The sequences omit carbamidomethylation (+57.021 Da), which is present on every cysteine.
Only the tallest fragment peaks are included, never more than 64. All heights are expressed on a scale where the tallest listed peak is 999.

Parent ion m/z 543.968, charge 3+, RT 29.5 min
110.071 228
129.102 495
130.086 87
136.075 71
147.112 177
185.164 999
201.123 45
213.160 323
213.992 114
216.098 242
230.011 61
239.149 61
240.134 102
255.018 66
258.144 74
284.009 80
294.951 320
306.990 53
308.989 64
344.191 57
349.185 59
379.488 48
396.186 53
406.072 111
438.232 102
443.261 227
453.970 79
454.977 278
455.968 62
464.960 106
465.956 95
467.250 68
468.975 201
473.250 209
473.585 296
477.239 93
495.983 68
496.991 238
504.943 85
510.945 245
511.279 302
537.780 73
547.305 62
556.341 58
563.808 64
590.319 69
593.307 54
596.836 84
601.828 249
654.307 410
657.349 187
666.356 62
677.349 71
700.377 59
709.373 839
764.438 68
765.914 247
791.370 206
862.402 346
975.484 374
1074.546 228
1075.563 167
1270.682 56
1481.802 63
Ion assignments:
y1 +K: 147.112
y3 +YQ: 438.232
y5 +SE: 654.307
y6 +H: 791.370
y6^2: 396.186
y7 +A: 862.402
y8 +I: 975.484
y9 +V: 1074.546
y9^2: 537.780
y10^2 +K: 601.828
y12^2 +SQ: 709.373
y12^3: 473.250
y13^2 +L: 765.914
y13^3: 510.945
b2 +VL: 213.160
b5 +SQK: 556.341
b11^2: 596.836
y1-H2O: 129.102
y1-NH3: 130.086
y2-NH3: 258.144
y11-NH3^2: 657.349
a2: 185.164
internal LS: 201.123
internal SQ: 216.098
internal SQK: 344.191
internal SQKV: 443.261
imm. H: 110.071
imm. Y: 136.075
y12^3 isotope: 473.585
y13^3 isotope: 511.279
Call: VLSQKVIAHSEYQK
Confidence: confident, 99%
PTMs: none | Formula: C73H120N20O22 | Calculated mass: 1628.8886 Da | Explained intensity: 69% | Source protein: 5-formyltetrahydrofolate cyclo-ligase (MTHFS, P49914) | Observed mass: 1628.882 Da | Residues whose order the peaks leave open: S3-Q4, S10-E11, Y12-Q13

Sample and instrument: Sample: Homo sapiens. The protease used was trypsin. The method of fragmentation was HCD.